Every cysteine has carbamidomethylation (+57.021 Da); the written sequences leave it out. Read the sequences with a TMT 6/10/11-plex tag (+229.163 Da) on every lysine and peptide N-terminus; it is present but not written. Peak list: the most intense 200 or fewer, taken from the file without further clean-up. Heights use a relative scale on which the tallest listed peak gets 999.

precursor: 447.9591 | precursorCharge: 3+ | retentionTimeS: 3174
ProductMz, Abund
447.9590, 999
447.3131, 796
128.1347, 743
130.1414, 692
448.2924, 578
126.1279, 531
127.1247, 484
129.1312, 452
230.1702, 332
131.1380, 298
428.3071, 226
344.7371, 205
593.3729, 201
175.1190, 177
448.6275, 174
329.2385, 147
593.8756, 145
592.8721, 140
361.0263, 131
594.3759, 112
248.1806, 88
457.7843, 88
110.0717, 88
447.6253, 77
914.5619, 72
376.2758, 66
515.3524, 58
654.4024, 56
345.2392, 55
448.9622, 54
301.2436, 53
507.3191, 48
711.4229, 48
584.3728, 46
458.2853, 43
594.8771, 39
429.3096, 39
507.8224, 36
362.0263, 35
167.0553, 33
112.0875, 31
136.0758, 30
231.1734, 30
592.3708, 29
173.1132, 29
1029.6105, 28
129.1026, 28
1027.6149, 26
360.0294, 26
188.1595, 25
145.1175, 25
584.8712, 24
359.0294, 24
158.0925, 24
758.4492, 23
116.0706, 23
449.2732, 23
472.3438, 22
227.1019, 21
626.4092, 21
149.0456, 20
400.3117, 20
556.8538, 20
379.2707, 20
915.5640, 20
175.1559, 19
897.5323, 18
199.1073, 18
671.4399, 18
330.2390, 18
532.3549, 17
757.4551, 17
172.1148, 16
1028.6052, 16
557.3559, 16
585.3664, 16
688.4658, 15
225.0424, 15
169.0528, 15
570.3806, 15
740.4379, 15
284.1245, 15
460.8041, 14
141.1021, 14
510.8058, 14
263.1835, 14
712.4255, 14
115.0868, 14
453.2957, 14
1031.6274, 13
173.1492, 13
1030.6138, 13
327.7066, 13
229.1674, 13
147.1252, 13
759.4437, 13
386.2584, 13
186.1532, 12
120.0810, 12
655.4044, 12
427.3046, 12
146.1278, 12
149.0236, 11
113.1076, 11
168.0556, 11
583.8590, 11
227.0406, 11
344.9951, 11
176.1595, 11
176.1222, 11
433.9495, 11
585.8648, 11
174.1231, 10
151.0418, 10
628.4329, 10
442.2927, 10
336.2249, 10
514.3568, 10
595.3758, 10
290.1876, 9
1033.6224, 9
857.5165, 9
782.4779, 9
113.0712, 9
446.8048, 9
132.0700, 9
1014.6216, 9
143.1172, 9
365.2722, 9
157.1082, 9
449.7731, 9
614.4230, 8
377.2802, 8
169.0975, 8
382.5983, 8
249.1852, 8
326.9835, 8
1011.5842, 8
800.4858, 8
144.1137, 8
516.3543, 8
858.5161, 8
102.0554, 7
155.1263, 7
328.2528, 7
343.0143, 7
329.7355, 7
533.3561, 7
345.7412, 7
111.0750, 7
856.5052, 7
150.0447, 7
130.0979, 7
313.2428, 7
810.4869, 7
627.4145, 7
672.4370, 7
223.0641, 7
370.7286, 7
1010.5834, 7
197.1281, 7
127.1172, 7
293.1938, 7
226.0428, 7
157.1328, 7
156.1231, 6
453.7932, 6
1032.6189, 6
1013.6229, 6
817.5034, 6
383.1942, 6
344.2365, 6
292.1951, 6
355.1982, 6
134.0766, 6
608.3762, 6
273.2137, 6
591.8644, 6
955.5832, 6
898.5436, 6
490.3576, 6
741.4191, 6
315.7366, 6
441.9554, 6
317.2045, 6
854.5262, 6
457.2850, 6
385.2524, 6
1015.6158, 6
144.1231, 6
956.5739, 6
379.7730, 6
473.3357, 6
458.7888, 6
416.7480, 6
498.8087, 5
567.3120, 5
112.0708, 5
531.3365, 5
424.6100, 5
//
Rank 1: VVPEGVKR
Conf.: 99%
Lower-ranked matches: none close
PTMs: only the fixed ones
Chemical formula: C55[13C]8H110N14[15N]2O15
Error: +0.7 ppm
Share of listed intensity explained: 68%
Neutral mass: 1340.855 Da
Order not shown by the fragments: none
Fragment annotation: 175.1190: y1 | 688.4658: y4 | 344.7371: y4^2 | 817.5034: y5 | 914.5619: y6 | 457.7843: y6^2 | 1013.6229: y7 | 507.3191: y7^2 | 329.2385: b1 | 428.3071: b2 | 654.4024: b4 | 711.4229: b5 | 810.4869: b6 | 584.3728: b7^2 | 157.1082: y1-H2O | 158.0925: y1-NH3 | 515.3524: y2-NH3 | 614.4230: y3-NH3 | 671.4399: y4-NH3 | 336.2249: y4-NH3^2 | 800.4858: y5-NH3 | 897.5323: y6-NH3 | 498.8087: y7-NH3^2 | 301.2436: a1 | 400.3117: a2 | 626.4092: a4 | 441.9554: parent-H2O^3 | 447.9590: parent^3 | 284.1245: int. PEG | 383.1942: int. VPEG | 514.3568: int. GVK | 102.0554: imm. E | 112.0875: imm. R-NH3 | 230.1702: cleaved tag | 126.1279: reporter ion | 127.1247: reporter ion | 128.1347: reporter ion | 129.1312: reporter ion | 130.1414: reporter ion | 131.1380: reporter ion | 176.1222: y1 M+1 | 231.1734: cleaved tag M+1 | 330.2390: b1 M+1 | 345.2392: y4^2 M+1 | 345.7412: y4^2 M+2 | 429.3096: b2 M+1 | 448.2924: parent^3 M+1 | 448.6275: parent^3 M+2 | 448.9622: parent^3 M+3 | 458.2853: y6^2 M+1 | 458.7888: y6^2 M+2 | 507.8224: y7^2 M+1 | 516.3543: y2-NH3 M+1 | 584.8712: b7^2 M+1 | 627.4145: a4 M+1 | 655.4044: b4 M+1 | 672.4370: y4-NH3 M+1 | 712.4255: b5 M+1 | 898.5436: y6-NH3 M+1 | 915.5640: y6 M+1

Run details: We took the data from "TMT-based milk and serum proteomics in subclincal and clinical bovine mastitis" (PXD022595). The sample was sourced from Bos taurus. Protease for the digest: trypsin. Acquisition was done on Q Exactive.